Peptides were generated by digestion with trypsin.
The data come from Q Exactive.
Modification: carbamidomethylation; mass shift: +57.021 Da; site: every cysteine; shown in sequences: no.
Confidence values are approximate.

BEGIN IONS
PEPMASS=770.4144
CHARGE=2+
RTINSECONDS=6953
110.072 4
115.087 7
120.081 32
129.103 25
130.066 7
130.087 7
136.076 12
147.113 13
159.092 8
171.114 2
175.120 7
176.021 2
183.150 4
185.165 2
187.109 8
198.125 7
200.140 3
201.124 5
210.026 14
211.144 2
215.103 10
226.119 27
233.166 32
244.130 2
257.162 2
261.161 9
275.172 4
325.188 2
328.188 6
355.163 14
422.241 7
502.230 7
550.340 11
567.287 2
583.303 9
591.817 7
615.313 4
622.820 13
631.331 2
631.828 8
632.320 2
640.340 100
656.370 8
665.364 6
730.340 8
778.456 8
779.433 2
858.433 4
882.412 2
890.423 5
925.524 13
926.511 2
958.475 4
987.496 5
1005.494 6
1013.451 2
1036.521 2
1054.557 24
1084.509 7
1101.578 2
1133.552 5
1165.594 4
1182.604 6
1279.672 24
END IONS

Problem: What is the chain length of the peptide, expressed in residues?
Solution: Number of residues: 12.

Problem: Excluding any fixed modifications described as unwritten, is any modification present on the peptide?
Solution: None.

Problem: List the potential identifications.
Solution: FLPQEFLDKFQK
Est. probability: 99%
Other possibilities: none found

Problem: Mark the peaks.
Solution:
immonium F 120.08
y1-H2O 129.10
y1-NH3 130.09
y1 147.11
internal LP-CO 183.15
internal PQ-CO 198.13
internal LP 211.14
internal PQ 226.12
a2 233.17
internal DK 244.13
y2-H2O 257.16
b2 261.16
y2 275.17
internal PQE 355.16
y3 422.24
internal PQEF 502.23
y4 550.34
y9-NH3++ 583.30
y9++ 591.82
b5 615.31
y10-H2O++ 631.33
y10-NH3++ 631.83
y10++ 640.34
y5 665.36
internal PQEFLD 730.34
y6 778.46
b7-NH3 858.43
y7 925.52
y8 1054.56
b9-NH3 1101.58
y9-NH3 1165.59
y9 1182.60
y10 1279.67

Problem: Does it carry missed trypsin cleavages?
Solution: The sequence shows 1: after K9.

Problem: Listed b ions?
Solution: b2 and b5.

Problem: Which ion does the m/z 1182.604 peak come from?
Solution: The peak at m/z 1182.604 is y9: the last 9 residues (QEFLDKFQK), charge 1+.

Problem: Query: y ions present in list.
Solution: y1, y2, y3, y4, y5, y6, y7, y8, y9 and y10.